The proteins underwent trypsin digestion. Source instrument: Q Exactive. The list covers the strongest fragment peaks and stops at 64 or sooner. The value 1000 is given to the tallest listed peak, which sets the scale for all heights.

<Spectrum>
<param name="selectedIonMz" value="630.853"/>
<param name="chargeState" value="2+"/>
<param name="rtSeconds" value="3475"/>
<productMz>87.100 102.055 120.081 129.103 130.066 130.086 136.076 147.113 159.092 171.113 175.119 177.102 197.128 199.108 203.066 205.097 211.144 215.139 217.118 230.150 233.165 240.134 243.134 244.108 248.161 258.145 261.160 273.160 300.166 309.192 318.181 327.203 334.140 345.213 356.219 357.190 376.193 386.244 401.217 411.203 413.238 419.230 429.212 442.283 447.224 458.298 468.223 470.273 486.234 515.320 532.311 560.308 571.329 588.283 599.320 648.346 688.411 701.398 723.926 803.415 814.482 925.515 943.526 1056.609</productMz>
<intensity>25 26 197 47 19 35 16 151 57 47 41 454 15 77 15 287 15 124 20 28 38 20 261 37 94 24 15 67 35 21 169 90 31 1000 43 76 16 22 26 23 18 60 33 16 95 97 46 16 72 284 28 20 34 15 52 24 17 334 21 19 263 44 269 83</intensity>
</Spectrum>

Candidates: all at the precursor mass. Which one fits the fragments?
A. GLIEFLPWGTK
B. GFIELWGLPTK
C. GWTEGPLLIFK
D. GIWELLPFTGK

GFIELWGLPTK, option B.

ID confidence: 99%
Identified fragments: 345.213: y3, 177.102: a2, 701.398: y6, 205.097: b2, 515.320: y5, 943.526: y8, 814.482: y7, 243.134: internal IE, 120.081: immonium F, 318.181: b3, 147.113: y1, 215.139: internal IE-CO, 458.298: y4, 447.224: b4, 248.161: y2, 327.203: y3-H2O, 1056.609: y9, 199.108: internal PT, 357.190: internal LWG, 486.234: internal ELWG, 419.230: a4, 159.092: immonium W, 171.113: internal GL, 129.103: y1-H2O, 925.515: y8-H2O, 356.219: internal IEL, 233.165: internal FI-CO, 244.108: internal WG, 130.086: y1-NH3, 429.212: b4-H2O, 532.311: a5, 230.150: y2-H2O, 102.055: immonium E, 560.308: b5, 803.415: b7, 470.273: internal LWGL, 261.160: internal FI, 211.144: internal LP